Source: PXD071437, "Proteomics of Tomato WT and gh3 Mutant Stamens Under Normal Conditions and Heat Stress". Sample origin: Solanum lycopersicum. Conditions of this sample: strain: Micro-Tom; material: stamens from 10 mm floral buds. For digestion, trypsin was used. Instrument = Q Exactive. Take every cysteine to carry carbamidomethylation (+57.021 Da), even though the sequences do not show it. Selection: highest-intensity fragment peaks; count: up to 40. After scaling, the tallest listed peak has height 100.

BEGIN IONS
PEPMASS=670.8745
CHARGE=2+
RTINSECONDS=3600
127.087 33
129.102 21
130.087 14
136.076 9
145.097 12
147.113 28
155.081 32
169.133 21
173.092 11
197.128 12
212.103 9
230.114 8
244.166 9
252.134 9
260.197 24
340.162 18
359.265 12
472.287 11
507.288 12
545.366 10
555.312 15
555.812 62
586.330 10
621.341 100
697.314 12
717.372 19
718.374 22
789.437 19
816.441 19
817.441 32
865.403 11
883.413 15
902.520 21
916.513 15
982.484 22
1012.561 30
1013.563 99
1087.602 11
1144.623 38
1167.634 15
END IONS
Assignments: y1+ +K = 147.113 | y2+ +L = 260.197 | y3+ +V = 359.265 | y5+ +SV = 545.366 | y7+ +ED = 789.437 | y8+ +L = 902.520 | y10+ +GQ = 1087.602 | y11+ +G = 1144.623 | y12++ +P = 621.341 | b2+ +VP = 197.128 | b9+ = 883.413 | b10+ +V = 982.484 | y1-H2O+ = 129.102 | y1-NH3+ = 130.087 | y9-H2O+ = 1012.561 | b9-H2O+ = 865.403 | a2+ = 169.133 | PG-CO internal = 127.087 | PG internal = 155.081 | PGG internal = 212.103 | PGGQ internal = 340.162
Proposed sequence: VPGGQLEDSVVLK - 99%
Formula: C59H101N15O20; Mass error: -0.2 ppm; Bonds covered: 10 of 12; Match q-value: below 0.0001; Protein match: T-complex protein 1 subunit gamma (LOC101246428, A0A3Q7GLM4); Location: 203-215; Taxon: Solanum lycopersicum; Observed mass: 1339.734 Da